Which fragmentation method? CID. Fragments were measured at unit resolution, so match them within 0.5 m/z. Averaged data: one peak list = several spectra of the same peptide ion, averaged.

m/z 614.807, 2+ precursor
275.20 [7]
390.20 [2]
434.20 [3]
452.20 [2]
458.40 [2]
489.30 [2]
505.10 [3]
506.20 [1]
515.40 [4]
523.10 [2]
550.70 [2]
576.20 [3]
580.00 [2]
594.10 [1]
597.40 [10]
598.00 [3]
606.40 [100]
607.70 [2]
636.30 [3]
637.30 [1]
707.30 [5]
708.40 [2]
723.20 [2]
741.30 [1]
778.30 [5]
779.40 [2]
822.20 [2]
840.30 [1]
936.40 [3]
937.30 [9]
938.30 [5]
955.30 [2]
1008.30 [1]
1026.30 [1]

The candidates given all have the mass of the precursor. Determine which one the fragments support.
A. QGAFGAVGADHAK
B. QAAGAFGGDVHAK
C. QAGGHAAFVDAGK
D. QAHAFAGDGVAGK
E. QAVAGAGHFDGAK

The answer is C. How many b and y ions does each candidate match? 3 for A, 3 for B, 9 for C, 3 for D and 5 for E.

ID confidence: very strong
Fragment matches: 275.20 y3, 390.20 y4, 434.20 b5-NH3, 489.30 y5, 515.40 y11++, 550.70 y12++, 576.20 b7-NH3, 636.30 y6, 637.30 y6 M+1, 707.30 y7, 708.40 y7 M+1, 778.30 y8, 779.40 y8 M+1, 936.40 b10-H2O, 937.30 b10-NH3, 938.30 b10-NH3 M+1